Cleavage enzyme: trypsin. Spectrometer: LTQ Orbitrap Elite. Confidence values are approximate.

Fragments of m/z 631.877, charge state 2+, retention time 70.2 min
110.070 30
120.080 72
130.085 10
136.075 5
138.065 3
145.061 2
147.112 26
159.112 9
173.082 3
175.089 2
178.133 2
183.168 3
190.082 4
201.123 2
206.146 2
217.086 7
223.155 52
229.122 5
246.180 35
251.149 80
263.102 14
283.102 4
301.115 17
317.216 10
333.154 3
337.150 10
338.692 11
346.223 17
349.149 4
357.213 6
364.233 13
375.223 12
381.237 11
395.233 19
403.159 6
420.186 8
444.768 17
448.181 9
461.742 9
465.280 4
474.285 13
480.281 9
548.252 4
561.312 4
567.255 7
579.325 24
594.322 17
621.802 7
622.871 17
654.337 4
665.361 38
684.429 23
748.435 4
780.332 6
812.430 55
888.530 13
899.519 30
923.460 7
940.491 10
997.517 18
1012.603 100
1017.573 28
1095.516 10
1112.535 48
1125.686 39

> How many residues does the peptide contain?
11 amino acid residues.

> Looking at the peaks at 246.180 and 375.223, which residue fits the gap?
The two peaks differ by 129.043; this matches glutamate (E), residue mass 129.043.

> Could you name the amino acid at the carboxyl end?
Lysine, K.

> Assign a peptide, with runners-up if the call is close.
HLLTNPIVEVK (0.99)

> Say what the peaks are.
147.11,y1
246.18,y2
375.22,y3
684.43,y6
899.52,y8
1012.60,y9
1125.69,y10
251.15,b2
364.23,b3
465.28,b4
579.33,b5
338.69,b6^2
395.23,b7^2
888.53,b8
444.77,b8^2
1017.57,b9
130.09,y1-17
357.21,y3-18
346.22,b3-18
561.31,b5-18
223.16,a2
622.87,precursor-18^2
110.07,imm. H

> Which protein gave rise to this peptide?
H-type lectin domain-containing protein (POCTA_138.1.T0940066, A0A8S1WJM2, Paramecium octaurelia), residues 164 to 174; number of other genes with the same peptide: 5.

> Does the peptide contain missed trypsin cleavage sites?
None were missed.

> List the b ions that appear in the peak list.
b2, b3, b4, b5, b6, b7, b8 and b9.